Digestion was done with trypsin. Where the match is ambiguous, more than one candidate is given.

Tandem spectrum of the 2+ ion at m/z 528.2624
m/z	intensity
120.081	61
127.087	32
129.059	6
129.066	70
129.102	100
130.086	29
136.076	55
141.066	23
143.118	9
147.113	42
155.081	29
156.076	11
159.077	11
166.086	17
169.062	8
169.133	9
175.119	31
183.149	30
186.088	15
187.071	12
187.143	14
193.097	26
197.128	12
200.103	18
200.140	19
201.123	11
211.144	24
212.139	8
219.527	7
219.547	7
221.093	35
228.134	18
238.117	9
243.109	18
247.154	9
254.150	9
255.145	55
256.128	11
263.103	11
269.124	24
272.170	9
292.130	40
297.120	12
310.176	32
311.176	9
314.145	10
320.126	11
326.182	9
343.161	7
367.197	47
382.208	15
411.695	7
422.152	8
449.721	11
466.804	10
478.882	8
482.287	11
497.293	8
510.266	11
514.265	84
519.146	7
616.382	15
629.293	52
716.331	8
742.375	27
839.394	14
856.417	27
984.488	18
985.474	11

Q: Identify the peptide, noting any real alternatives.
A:
1. AGANLDFGYK - 0.99

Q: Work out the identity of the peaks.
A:
  120.081 imm F
  129.066 b2
  129.102 y1-H2O
  130.086 y1-NH3
  136.076 imm Y
  147.113 y1
  186.088 AN internal
  193.097 GY-CO internal
  200.103 b3
  200.140 NL-CO internal
  221.093 GY internal
  228.134 NL internal
  243.109 GAN internal
  263.103 DF internal
  297.120 b4-NH3
  310.176 y2
  314.145 b4
  320.126 DFG internal
  343.161 NLD internal
  367.197 y3
  514.265 y4
  629.293 y5
  742.375 y6
  839.394 y7-NH3
  856.417 y7
  984.488 y9

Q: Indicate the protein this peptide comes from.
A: Eukaryotic translation initiation factor 3 subunit B (PTSG_00926, F2TXW4, Salpingoeca rosetta), residues 504 to 513.

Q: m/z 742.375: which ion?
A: The ion y6 accounts for m/z 742.375: the last 6 residues (LDFGYK), charge 1+.